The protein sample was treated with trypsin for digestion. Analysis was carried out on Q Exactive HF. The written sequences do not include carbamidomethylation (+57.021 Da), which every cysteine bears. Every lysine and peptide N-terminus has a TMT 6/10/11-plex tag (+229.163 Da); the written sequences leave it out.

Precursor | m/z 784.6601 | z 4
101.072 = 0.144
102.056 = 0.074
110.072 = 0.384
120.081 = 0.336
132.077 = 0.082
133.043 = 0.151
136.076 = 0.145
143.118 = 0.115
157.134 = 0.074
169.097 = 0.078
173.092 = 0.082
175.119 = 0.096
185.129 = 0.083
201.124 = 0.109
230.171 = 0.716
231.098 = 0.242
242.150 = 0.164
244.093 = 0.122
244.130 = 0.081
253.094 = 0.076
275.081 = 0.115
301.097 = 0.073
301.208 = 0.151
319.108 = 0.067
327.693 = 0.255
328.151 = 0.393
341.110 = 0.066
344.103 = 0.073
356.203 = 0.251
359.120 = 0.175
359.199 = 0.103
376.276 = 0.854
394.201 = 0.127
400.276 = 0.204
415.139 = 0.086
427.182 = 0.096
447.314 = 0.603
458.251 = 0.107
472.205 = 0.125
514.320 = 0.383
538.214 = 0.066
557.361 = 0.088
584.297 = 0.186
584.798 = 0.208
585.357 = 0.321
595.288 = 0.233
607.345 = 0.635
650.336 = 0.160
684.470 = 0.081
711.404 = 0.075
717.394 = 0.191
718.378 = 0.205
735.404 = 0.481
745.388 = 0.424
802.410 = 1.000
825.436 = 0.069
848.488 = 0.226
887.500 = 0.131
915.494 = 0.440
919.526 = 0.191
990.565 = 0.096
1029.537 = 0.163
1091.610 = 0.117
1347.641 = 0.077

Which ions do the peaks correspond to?
immonium Q (101.072), immonium C(cam) (133.043), int AL-CO (157.134), int TA (173.092), int AL (185.129), intact tag (230.171), int LQ (242.150), int QD (244.093), int TAA (244.130), int NC (275.081), int CSA-H2O (301.097), b1 (301.208), int CSA (319.108), int QDD (359.120), y1 (376.276), b2 (400.276), y2 (447.314), int LQDD (472.205), b3 (514.320), a4 (557.361), b4 (585.357), y3 (607.345), y4-H2O (717.394), y4-NH3 (718.378), y4 (735.404), b5 (745.388), b6 (802.410), y5 (848.488), a7 (887.500), b7 (915.494), y6 (919.526), y7 (990.565), b8 (1029.537), y8 (1091.610), b11 (1347.641)

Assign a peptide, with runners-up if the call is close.
* AVNACGINCSALLQDDITAAIQCAK (99%)

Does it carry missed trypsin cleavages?
No missed sites.

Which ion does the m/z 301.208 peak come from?
The signal at m/z 301.208 corresponds to b1, namely the first residue (A), charge 1+.

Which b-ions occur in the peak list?
b1, b2, b3, b4, b5, b6, b7, b8 and b11.

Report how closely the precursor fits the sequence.
Theory gives m/z 784.6555; the error is then +5.9 ppm.